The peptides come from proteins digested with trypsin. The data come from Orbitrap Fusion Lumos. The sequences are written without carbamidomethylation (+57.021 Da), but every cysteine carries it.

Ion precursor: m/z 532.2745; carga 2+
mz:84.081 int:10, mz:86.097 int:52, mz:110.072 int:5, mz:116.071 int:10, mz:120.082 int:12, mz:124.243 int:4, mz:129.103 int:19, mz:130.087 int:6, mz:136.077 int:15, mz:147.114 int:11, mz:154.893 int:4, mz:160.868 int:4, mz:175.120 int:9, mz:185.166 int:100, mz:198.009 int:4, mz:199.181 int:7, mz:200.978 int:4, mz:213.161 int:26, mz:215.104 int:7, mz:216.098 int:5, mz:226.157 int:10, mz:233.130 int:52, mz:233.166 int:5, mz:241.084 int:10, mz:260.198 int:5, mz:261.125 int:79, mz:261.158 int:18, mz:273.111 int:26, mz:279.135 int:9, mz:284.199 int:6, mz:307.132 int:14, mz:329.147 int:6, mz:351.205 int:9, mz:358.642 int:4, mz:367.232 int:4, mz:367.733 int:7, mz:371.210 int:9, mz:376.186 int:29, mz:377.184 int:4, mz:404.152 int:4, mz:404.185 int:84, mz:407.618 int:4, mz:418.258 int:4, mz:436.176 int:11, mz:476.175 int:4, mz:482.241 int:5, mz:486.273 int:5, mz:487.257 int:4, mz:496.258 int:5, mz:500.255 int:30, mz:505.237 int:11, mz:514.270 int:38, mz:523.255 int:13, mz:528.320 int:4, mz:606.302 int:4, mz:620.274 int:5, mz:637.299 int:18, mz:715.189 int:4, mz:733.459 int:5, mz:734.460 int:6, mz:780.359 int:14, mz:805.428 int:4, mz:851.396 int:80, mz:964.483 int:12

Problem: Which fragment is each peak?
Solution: 84.081 immonium K-NH3, 86.097 immonium L/I, 120.082 immonium F, 129.103 y1-H2O, 130.087 y1-NH3, 147.114 y1, 185.166 a2, 213.161 b2, 215.104 internal AE(+14.02), 261.158 y3, 284.199 b3, 329.147 internal AE(+14.02)N, 376.186 y4, 523.255 y5, 620.274 y6-NH3, 637.299 y6, 780.359 y7, 851.396 y8, 964.483 y9

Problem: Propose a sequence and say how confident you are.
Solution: VIAE(+14.02)NFDGGK
Estimated probability: 90%

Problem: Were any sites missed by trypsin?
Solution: The peptide contains none.